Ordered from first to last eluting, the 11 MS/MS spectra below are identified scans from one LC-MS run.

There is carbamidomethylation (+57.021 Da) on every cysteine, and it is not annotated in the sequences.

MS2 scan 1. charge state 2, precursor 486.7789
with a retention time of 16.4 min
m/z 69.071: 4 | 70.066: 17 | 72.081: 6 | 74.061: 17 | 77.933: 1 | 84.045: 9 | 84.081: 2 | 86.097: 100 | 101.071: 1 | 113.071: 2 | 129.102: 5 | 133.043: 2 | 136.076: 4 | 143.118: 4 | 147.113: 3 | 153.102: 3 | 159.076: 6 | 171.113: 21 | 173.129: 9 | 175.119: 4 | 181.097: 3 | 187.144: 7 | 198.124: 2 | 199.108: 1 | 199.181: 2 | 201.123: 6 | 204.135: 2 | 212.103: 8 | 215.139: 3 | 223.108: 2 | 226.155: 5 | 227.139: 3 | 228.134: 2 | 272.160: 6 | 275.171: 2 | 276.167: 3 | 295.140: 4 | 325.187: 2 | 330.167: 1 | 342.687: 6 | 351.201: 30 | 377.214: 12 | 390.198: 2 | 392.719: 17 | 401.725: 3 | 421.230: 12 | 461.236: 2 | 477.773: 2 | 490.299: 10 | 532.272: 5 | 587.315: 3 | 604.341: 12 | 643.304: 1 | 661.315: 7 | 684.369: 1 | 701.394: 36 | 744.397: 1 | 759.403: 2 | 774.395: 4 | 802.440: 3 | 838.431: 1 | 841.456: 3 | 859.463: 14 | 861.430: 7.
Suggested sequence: IGTPNITTR
Estimated confidence: firm, 99%
Precursor mass error: +3.3 ppm
Protein: Serine hydroxymethyltransferase (glyA, B5Y8G6)
Fragment matches:
70.066  Imm-P
74.061  Imm-T
86.097  Imm-L/I
143.118  a2
153.102  b2-H2O
159.076  int GT
171.113  b2
175.119  y1
181.097  int TP-H2O
187.144  int IT-CO
199.108  int TP
212.103  int PN
215.139  int IT
228.134  int NI
272.160  b3
276.167  y2
325.187  int PNI
342.687  y6-NH3++
351.201  y6++
377.214  y3
392.719  y7-H2O++
401.725  y7++
421.230  y8-H2O++
477.773  prec-H2O++
490.299  y4
587.315  y5-NH3
604.341  y5
684.369  y6-NH3
701.394  y6
802.440  y7
841.456  y8-H2O
859.463  y8

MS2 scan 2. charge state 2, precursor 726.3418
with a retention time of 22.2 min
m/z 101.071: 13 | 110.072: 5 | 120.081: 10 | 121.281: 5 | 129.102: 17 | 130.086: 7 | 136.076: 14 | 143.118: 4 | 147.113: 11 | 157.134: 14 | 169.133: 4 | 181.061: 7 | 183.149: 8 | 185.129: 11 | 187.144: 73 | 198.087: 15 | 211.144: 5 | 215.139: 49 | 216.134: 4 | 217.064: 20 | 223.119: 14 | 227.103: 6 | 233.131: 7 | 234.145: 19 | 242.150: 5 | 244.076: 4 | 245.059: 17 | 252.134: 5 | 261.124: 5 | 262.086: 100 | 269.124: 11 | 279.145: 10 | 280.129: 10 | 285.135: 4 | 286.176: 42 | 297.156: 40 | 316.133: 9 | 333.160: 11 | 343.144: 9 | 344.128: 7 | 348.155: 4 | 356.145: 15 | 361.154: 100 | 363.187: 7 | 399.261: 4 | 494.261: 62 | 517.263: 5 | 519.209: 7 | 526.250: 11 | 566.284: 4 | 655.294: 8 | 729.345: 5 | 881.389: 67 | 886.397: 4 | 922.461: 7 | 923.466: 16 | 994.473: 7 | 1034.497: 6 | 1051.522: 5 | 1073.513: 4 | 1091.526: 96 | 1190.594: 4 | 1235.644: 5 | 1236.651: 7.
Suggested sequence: M[Oxidation]NVPLPEEYSEK
Estimated confidence: good, 90%
Not ruled out: M[Oxidation]NVPLPEEYESK, speculative, 5%
Precursor mass error: +2.8 ppm
Protein: Amine oxidase (Cthe_2149, A3DHC3)
Fragment matches for the first candidate:
129.102  y1-H2O
130.086  y1-NH3
136.076  Imm-Y
147.113  y1
183.149  int PL-CO
198.087  b2-CH4SO
211.144  int PL
227.103  int PE
244.076  b2-H2O
245.059  b2-NH3
262.086  b2
297.156  b3-CH4SO
333.160  a3
343.144  b3-H2O
344.128  b3-NH3
356.145  int PEE
361.154  b3
363.187  y3
519.209  int PEEY
526.250  y4
566.284  int PLPEE
655.294  y5
729.345  int PLPEEY
881.389  y7
994.473  y8
1073.513  y9-H2O
1091.526  y9
1190.594  y10

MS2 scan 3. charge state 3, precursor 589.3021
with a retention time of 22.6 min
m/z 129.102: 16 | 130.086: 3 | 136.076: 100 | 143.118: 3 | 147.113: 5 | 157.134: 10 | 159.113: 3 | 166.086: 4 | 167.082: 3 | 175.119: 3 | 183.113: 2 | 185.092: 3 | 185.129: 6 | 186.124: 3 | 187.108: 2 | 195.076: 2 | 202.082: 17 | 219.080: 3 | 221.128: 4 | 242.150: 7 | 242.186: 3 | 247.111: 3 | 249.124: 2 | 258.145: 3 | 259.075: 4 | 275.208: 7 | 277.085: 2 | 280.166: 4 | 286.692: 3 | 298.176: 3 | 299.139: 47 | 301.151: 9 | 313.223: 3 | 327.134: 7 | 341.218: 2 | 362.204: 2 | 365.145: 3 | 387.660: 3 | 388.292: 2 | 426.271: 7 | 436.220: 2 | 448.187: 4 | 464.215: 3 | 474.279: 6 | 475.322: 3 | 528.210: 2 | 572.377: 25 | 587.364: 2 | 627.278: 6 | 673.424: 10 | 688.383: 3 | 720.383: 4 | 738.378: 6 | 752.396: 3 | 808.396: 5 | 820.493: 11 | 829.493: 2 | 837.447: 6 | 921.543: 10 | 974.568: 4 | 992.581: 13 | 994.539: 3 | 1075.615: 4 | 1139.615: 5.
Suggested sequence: YYSNVM[Oxidation]ATFTPSLKK
Estimated confidence: firm, 99%
Precursor mass error: +5.0 ppm
Fragment matches:
129.102  y1-H2O
130.086  y1-NH3
136.076  Imm-Y
147.113  y1
167.082  int PS-H2O
185.092  int PS
202.082  int SN
219.080  int M[Oxidation]A
221.128  int TF-CO
242.186  int LK
247.111  int VM[Oxidation]
249.124  int TF
275.208  y2
280.166  int PSL-H2O
286.692  y5++
298.176  int PSL
299.139  a2
301.151  int SNV
327.134  b2
365.145  int YSN
388.292  y3
426.271  int PSLK
448.187  int SNVM[Oxidation]
464.215  int YSNV
475.322  y4
528.210  b4
572.377  y5
627.278  b5
673.424  y6
688.383  y13-CH4SO++
720.383  y13++
820.493  y7
921.543  y8
974.568  y9-H2O
992.581  y9
1075.615  y10-CH4SO
1139.615  y10

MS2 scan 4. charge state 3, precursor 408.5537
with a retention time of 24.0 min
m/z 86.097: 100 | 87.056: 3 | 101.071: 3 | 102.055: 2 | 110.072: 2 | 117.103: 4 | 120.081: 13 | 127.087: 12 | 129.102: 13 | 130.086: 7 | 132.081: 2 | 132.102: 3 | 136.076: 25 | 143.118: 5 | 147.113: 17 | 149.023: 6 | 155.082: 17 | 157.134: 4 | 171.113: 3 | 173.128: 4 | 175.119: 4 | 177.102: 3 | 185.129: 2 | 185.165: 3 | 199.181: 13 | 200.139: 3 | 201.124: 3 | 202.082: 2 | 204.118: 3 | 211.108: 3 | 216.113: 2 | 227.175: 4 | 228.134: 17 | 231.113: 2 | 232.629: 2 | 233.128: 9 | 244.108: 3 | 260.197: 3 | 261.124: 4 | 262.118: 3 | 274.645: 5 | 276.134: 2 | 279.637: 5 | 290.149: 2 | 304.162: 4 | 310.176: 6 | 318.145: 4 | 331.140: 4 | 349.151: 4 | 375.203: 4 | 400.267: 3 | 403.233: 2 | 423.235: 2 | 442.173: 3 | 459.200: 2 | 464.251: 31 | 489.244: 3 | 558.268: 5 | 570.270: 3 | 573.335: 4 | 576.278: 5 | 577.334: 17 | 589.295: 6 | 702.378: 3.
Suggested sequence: VQFNSAIGPYK
Estimated confidence: firm, 99%
Precursor mass error: +3.8 ppm
Protein: Glutamate dehydrogenase (Cthe_0374, A3DCD3)
Fragment matches:
86.097  Imm-L/I
87.056  Imm-N
101.071  Imm-Q
120.081  Imm-F
127.087  int GP-CO
129.102  y1-H2O
130.086  y1-NH3
136.076  Imm-Y
143.118  int IG-CO
147.113  y1
155.082  int GP
157.134  int AI-CO
171.113  int IG
185.129  int AI
200.139  a2
202.082  int NS
204.118  y3++
211.108  b2-NH3
228.134  b2
232.629  y4++
233.128  int PY-CO
261.124  int PY
262.118  int FN
276.134  int QF
310.176  y2
318.145  int GPY
331.140  int FNS-H2O
349.151  int FNS
375.203  b3
464.251  y4
489.244  b4
558.268  b5-H2O
576.278  b5
577.334  y5

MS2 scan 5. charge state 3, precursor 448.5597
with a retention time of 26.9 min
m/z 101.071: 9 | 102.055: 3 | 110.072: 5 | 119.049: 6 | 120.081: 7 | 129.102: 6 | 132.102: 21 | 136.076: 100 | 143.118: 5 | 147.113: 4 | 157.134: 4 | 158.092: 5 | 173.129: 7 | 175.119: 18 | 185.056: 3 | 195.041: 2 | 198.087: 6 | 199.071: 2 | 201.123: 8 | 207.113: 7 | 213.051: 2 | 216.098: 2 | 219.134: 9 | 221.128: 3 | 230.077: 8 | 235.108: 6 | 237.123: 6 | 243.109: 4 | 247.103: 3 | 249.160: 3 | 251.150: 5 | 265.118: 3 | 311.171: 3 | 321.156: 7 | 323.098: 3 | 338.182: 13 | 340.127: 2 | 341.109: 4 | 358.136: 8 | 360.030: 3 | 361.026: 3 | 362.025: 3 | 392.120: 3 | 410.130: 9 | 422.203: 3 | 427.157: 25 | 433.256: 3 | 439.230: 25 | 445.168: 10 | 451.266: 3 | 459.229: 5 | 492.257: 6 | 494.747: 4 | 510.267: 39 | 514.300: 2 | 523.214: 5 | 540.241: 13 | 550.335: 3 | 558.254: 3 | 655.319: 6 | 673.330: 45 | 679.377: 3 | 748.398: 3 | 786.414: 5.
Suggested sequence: DNQSIIYATYR
Estimated confidence: firm, 99%
Precursor mass error: +4.1 ppm
Fragment matches:
101.071  Imm-Q
136.076  Imm-Y
158.092  y1-NH3
173.129  int SI-CO
175.119  y1
198.087  int QS-H2O
201.123  int SI
207.113  int YA-CO
213.051  b2-NH3
216.098  int QS
230.077  b2
235.108  int YA
237.123  int TY-CO
243.109  int NQ
265.118  int TY
321.156  y2-NH3
338.182  y2
340.127  b3-H2O
341.109  b3-NH3
358.136  b3
422.203  y3-NH3
427.157  b4-H2O
439.230  y3
445.168  b4
492.257  y4-H2O
510.267  y4
540.241  b5-H2O
558.254  b5
655.319  y5-H2O
673.330  y5
786.414  y6

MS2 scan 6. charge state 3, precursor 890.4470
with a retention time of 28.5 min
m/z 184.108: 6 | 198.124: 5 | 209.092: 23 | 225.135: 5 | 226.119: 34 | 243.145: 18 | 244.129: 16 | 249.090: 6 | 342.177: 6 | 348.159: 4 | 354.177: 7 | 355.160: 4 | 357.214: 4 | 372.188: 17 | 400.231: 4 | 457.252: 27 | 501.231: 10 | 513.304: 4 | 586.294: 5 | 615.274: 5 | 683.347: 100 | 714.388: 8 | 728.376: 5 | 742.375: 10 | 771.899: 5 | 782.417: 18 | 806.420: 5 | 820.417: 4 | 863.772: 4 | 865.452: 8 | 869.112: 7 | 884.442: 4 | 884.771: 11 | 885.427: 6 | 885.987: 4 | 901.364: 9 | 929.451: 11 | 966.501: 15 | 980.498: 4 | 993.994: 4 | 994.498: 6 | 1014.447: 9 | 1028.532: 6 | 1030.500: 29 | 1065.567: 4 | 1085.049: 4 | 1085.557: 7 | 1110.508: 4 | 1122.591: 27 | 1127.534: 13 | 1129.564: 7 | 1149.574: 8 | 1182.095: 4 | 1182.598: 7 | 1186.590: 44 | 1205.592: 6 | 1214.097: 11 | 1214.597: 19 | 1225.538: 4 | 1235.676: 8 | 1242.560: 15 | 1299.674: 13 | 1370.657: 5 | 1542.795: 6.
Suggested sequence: NKEENGNDLIDKIGVTM[Oxidation]VPEGPAGR
Estimated confidence: firm, 99%
Precursor mass error: +2.4 ppm
Protein: Extracellular solute-binding protein family 1 (Cthe_1020, A3DE73)
Fragment matches:
225.135  b2-H2O
226.119  b2-NH3
243.145  b2
244.129  int DK
249.090  int TM[Oxidation]
342.177  y7++
348.159  int VTM[Oxidation]
354.177  b3-H2O
355.160  b3-NH3
357.214  int IDK
372.188  b3
400.231  y4
457.252  y5
501.231  b4
586.294  y6
615.274  b5
683.347  y7
714.388  y14++
742.375  b13++
771.899  y15++
782.417  y8
820.417  b15++
865.452  y9-CH4SO
869.112  prec-CH4SO+++
884.442  prec-H2O+++
884.771  prec-NH3+++
901.364  b8
929.451  y9
966.501  y10-CH4SO
993.994  b18++
994.498  b18++ isotope
1014.447  b9
1030.500  y10
1065.567  y11-CH4SO
1085.049  y21++
1085.557  y21++ isotope
1110.508  b10-NH3
1122.591  y12-CH4SO
1127.534  b10
1129.564  y11
1149.574  y22++
1182.095  y23-CH4SO++
1182.598  y23-CH4SO++ isotope
1186.590  y12
1205.592  y23-NH3++
1214.097  y23++
1214.597  y23++ isotope
1225.538  b11-NH3
1235.676  y13-CH4SO
1242.560  b11
1299.674  y13
1370.657  b12
1542.795  y15

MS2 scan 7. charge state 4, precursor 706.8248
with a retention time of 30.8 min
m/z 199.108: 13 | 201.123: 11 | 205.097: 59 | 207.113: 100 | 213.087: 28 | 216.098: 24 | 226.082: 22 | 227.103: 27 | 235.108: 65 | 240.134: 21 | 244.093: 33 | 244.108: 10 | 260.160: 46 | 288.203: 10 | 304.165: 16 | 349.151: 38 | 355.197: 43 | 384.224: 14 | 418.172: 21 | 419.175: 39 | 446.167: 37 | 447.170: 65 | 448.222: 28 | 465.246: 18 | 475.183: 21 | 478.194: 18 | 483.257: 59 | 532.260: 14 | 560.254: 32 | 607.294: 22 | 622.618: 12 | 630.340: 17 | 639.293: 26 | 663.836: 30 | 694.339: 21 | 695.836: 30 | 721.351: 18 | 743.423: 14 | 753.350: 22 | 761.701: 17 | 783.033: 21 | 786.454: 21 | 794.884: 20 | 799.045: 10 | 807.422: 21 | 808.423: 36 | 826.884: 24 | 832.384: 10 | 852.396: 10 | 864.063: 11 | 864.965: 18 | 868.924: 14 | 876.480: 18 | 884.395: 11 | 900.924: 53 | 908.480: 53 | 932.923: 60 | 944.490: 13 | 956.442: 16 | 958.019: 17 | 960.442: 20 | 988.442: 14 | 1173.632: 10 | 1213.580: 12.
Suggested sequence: YANEPEKQPDFDLGM[Oxidation]EHLCM[Oxidation]VLR
Estimated confidence: firm, 99%
Precursor mass error: +1.2 ppm
Protein: Dihydroorotase (COPRO5265_0356, B5Y7H5)
Fragment matches:
207.113  a2
235.108  b2
288.203  y2
349.151  b3
355.197  int PEK
475.183  int PDFD
478.194  b4
483.257  int PEKQ
607.294  y10-CH4SO++
630.340  y5-CH4SO
639.293  y10++
663.836  y11-CH4SO++
694.339  y5
695.836  y11++
721.351  y12-CH4SO++
743.423  y6-CH4SO
753.350  y12++
783.033  y19+++
794.884  y13-CH4SO++
807.422  y6
826.884  y13++
832.384  b7
852.396  y14-CH4SO++
864.063  y21+++
884.395  y14++
900.924  y15-CH4SO++
932.923  y15++
960.442  b8
988.442  y16-NH3++
1213.580  y10-CH4SO

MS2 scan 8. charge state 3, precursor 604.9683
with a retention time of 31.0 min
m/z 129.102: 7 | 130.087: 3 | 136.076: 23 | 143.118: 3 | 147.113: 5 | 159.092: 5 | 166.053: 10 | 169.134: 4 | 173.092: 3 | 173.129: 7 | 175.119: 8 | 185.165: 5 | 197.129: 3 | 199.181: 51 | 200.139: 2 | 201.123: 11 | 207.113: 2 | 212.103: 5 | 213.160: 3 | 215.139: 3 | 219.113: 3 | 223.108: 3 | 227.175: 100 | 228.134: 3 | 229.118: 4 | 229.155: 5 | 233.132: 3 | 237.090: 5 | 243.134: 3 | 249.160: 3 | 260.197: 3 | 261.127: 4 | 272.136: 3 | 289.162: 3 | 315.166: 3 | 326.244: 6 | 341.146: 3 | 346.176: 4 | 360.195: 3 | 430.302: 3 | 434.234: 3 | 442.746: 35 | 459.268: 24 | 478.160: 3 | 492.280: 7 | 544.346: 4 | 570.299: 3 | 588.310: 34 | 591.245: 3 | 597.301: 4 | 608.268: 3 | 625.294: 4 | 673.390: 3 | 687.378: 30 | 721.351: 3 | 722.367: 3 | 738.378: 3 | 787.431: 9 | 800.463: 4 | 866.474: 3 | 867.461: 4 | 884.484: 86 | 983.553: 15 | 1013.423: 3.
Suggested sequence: LSYATSM[Oxidation]ENIVEGLNR
Estimated confidence: good, 90%
Precursor mass error: +5.9 ppm
Protein: Aminotransferase (Cthe_0755, A3DDG1)
Fragment matches:
136.076  Imm-Y
173.129  a2
175.119  y1
201.123  b2
272.136  y2-NH3
289.162  y2
346.176  b3-H2O
459.268  y4
478.160  int SM[Oxidation]EN
570.299  y5-H2O
588.310  y5
687.378  y6
800.463  y7
1013.423  b9

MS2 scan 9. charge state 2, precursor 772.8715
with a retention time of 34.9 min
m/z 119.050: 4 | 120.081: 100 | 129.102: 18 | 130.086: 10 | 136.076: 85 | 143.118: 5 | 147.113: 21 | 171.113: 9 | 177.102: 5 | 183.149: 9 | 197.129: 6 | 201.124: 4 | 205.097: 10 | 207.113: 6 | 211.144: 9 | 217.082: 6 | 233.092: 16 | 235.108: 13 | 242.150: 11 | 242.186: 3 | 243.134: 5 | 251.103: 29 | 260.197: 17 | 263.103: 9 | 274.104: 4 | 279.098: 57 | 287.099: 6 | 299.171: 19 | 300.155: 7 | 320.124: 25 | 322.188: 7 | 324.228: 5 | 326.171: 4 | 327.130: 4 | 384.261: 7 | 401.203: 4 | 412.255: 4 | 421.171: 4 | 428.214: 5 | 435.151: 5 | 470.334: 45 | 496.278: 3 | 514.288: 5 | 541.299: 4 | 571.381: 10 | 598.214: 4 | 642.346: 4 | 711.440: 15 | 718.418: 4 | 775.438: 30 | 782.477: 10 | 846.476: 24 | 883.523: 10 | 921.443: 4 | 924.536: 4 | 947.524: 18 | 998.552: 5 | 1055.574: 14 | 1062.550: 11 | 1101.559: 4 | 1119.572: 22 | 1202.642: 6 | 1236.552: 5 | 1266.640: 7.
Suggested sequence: YDFGDTAGM[Oxidation]TPLLK
Estimated confidence: firm, 99%
Precursor mass error: +3.6 ppm
Protein: Tryptophan synthase beta chain 2 (trpB2, O27520)
Fragment matches:
120.081  Imm-F
129.102  y1-H2O
130.086  y1-NH3
136.076  Imm-Y
147.113  y1
177.102  int FG-CO
183.149  int PL-CO
205.097  int FG
211.144  int PL
217.082  int DT
235.108  int DF-CO
242.186  y2-H2O
251.103  a2
260.197  y2
263.103  int DF
274.104  int GDT
279.098  b2
320.124  int DFG
324.228  int PLL
421.171  int FGDT
435.151  int DFGD
470.334  y4
571.381  y5
598.214  b5
711.440  y7-CH4SO
718.418  y6
775.438  y7
782.477  y8-CH4SO
846.476  y8
883.523  y9-CH4SO
947.524  y9
998.552  y10-CH4SO
1055.574  y11-CH4SO
1062.550  y10
1101.559  y11-H2O
1119.572  y11
1202.642  y12-CH4SO
1266.640  y12

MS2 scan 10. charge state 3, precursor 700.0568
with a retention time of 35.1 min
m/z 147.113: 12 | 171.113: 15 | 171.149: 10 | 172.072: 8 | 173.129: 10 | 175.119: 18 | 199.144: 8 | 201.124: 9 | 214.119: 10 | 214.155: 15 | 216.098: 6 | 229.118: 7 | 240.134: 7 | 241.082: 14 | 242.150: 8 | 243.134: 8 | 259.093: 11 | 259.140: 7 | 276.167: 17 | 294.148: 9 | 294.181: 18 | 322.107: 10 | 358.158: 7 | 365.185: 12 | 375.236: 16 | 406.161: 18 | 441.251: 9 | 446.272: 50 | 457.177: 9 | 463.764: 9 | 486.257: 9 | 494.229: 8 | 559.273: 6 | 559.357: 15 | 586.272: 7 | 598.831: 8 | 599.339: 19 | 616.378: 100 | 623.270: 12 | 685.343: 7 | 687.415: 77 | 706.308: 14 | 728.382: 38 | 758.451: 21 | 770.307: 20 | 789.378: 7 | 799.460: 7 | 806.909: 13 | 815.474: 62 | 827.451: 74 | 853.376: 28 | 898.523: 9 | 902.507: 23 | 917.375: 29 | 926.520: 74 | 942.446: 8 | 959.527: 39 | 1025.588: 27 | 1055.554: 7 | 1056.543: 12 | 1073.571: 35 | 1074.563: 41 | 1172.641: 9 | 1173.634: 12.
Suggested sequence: KIEDIEVVVNGSGAAGIAVTR
Estimated confidence: firm, 99%
Precursor mass error: +2.7 ppm
Protein: Malic protein NAD-binding protein (Cthe_0344, A3DCA3)
Fragment matches:
171.113  int GI
171.149  int VV-CO
172.072  int NG
173.129  int VT-CO
175.119  y1
199.144  int VV
201.124  int VT
214.119  int VN
216.098  int SGA
229.118  int DI
242.150  int AGI
243.134  int IE
259.140  y2-NH3
276.167  y2
358.158  int IED
375.236  y3
446.272  y4
463.764  b8++
486.257  b4
559.357  y5
598.831  b11++
599.339  b5
616.378  y6
687.415  y7
728.382  b6
758.451  y8
799.460  a7
815.474  y9
827.451  b7
898.523  a8
902.507  y10
926.520  b8
959.527  y11
1025.588  b9
1055.554  y12-H2O
1056.543  y12-NH3
1073.571  y12
1172.641  y13

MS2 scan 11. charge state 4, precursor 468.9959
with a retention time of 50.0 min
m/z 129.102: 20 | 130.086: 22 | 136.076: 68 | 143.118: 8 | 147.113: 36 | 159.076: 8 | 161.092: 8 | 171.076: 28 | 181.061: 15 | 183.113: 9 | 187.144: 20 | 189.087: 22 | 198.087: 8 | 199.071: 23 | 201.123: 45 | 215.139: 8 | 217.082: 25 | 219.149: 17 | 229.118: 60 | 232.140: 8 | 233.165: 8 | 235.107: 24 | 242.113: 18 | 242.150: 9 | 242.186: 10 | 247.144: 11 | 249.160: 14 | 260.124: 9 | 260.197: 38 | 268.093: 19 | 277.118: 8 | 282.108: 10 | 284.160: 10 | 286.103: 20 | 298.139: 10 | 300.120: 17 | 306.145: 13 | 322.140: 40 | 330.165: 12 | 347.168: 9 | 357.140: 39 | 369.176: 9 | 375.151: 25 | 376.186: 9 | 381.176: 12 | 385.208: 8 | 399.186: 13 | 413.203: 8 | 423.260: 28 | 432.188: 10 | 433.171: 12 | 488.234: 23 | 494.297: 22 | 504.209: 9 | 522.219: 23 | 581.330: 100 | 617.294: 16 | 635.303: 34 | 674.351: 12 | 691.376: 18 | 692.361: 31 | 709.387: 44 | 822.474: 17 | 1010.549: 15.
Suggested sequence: IDTSAFVESTLQSAYIK
Estimated confidence: firm, 99%
Precursor mass error: +1.5 ppm
Protein: Extracellular solute-binding protein family 1 (Cthe_1020, A3DE73)
Fragment matches:
129.102  y1-H2O
130.086  y1-NH3
136.076  Imm-Y
147.113  y1
159.076  int SA
161.092  int TS-CO
171.076  int TS-H2O
187.144  int TL-CO
189.087  int TS
199.071  int DT-H2O
201.123  a2
215.139  int TL
217.082  int DT
219.149  int FV-CO
229.118  b2
235.107  int AY
242.113  int TSA-H2O
242.150  int LQ
242.186  y2-H2O
247.144  int FV
260.124  int TSA
260.197  y2
306.145  int SAF
322.140  int SAY
330.165  b3
375.151  int DTSA
376.186  int FVE
399.186  b4-H2O
423.260  y3
488.234  b5
494.297  y4
581.330  y5
617.294  b6-H2O
635.303  b6
691.376  y6-H2O
692.361  y6-NH3
709.387  y6
822.474  y7
1010.549  y9

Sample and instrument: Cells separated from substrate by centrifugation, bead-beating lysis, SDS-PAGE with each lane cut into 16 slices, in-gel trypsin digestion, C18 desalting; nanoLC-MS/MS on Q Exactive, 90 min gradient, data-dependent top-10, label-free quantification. Conditions of this sample: organism: SEM1b microbial consortium (Ruminiclostridium thermocellum, Coprothermobacter proteolyticus, Methanothermobacter thermautotrophicus and others); material: cells from culture; medium: spruce cellulose medium; time: 38 h. The digest was prepared with trypsin. Acquired on Q Exactive with HCD.